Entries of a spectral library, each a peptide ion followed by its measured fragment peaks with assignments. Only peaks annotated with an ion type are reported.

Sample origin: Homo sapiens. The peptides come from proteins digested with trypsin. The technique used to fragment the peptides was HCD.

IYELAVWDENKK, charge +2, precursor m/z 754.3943
249.1593 / 100 [a2]
136.0755 / 72 [Y immonium]
406.1963 / 70 [b3]
277.1543 / 69 [b2]
819.3972 / 58 [y6]
989.5027 / 58 [y8]
918.4662 / 45 [y7]
1231.6340 / 32 [y10]
1102.5861 / 31 [y9]
293.1130 / 24 [int. YE]
129.1022 / 22 [y1-H2O]
633.3192 / 21 [y5]
477.2337 / 20 [int. YELA]
147.1127 / 15 [y1]
518.2930 / 14 [y4]
389.2493 / 11 [y3]
697.8500 / 11 [y11++]
590.3186 / 11 [b5]
616.3185 / 11 [y10++]
519.2849 / 10 [b4]
314.1719 / 9 [int. ELA]
130.0860 / 9 [y1-NH3]
215.1387 / 8 [int. EL-CO]
243.1352 / 7 [int. EL]
265.1180 / 7 [int. YE-CO]
275.2074 / 7 [y2]
159.0913 / 6 [W immonium]
551.7980 / 6 [y9++]
562.3213 / 6 [a5]
607.3091 / 6 [y10-H2O++]
Probability: 99%

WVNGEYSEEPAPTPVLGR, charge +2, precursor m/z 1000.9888
907.5363 / 100 [y9]
739.4435 / 36 [y7]
1252.6508 / 34 [y12]
1415.7201 / 28 [y13]
541.3462 / 26 [y5]
1036.5798 / 23 [y10]
258.1597 / 22 [a2]
1165.6274 / 17 [y11]
1715.8197 / 15 [y16]
1601.7606 / 14 [y15]
159.0915 / 14 [W immonium]
345.2238 / 12 [y3]
232.1400 / 12 [y2]
286.1549 / 11 [b2]
301.1138 / 10 [int. NGE]
1094.4441 / 8 [b9]
586.2651 / 8 [b5]
175.1190 / 7 [y1]
400.1935 / 4 [b3]
464.1788 / 4 [int. NGEY]
Probability: 99%